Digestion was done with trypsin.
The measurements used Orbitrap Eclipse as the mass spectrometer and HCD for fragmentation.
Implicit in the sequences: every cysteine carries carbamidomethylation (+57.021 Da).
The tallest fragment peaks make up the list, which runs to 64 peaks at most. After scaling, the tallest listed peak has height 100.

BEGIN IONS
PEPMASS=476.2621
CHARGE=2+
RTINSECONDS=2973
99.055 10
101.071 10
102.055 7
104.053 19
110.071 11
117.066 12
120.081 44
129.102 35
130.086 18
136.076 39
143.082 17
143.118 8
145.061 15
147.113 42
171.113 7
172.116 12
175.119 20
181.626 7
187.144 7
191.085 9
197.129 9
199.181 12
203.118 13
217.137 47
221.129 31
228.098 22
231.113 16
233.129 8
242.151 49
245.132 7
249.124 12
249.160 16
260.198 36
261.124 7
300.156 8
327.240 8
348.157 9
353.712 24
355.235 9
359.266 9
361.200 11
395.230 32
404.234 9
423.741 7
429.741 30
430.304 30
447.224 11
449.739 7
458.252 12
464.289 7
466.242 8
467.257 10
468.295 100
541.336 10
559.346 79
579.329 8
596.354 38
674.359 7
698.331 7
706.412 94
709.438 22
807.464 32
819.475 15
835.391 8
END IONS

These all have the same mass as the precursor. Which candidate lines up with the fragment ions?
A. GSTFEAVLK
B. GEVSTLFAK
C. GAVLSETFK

A, namely GSTFEAVLK. Totals of matched b and y ions: 10 for A, 1 for B and 2 for C.

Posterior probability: 0.99
Fragment assignments: 102.06 (immonium E); 117.07 (a_2); 120.08 (immonium F); 129.10 (y_1-H2O); 130.09 (y_1-NH3); 145.06 (b_2); 147.11 (y_1); 228.10 (b_3-H2O); 260.20 (y_2); 300.16 (internal EAV); 348.16 (internal FEA); 353.71 (y_6^2+); 359.27 (y_3); 395.23 (y_7-H2O^2+); 404.23 (y_7^2+); 430.30 (y_4); 447.22 (internal FEAV); 467.26 (precursor-H2O^2+); 541.34 (y_5-H2O); 559.35 (y_5); 706.41 (y_6); 807.46 (y_7)
Likely co-fragmented peptide: AGLLQPPVR, charge 2, m/z 475.79; its peaks: 175.12 (y_1); 242.15 (b_3); 355.24 (b_4); 468.30 (y_4); 596.35 (y_5); 709.44 (y_6)